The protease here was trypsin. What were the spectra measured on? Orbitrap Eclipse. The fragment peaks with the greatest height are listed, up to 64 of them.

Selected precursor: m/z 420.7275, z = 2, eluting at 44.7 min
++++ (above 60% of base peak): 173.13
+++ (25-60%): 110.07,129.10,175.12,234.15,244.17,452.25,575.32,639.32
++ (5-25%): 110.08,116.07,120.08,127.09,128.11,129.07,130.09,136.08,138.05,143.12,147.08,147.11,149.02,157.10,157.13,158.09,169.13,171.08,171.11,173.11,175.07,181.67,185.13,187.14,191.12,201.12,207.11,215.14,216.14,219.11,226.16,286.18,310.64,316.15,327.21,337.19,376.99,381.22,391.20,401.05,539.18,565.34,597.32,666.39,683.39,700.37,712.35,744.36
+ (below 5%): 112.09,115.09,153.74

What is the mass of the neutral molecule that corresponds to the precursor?
The calculation (m/z − 1.00728) × 2 returns 839.440 Da.

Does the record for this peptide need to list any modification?
None.

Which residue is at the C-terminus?
Lysine, i.e. K.

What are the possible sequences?
SSTLAFSK
Confidence: secure

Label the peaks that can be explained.
y1+: 147.11
y2+: 234.15
y3+: 381.22
y4+: 452.25
y5+: 565.34
y6+: 666.39
b2+: 175.07
y1-H2O+: 129.10
y1-NH3+: 130.09
y2-H2O+: 216.14
a2+: 147.08
int TLA: 286.18
imm. F: 120.08

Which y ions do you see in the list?
y1, y2, y3, y4, y5 and y6.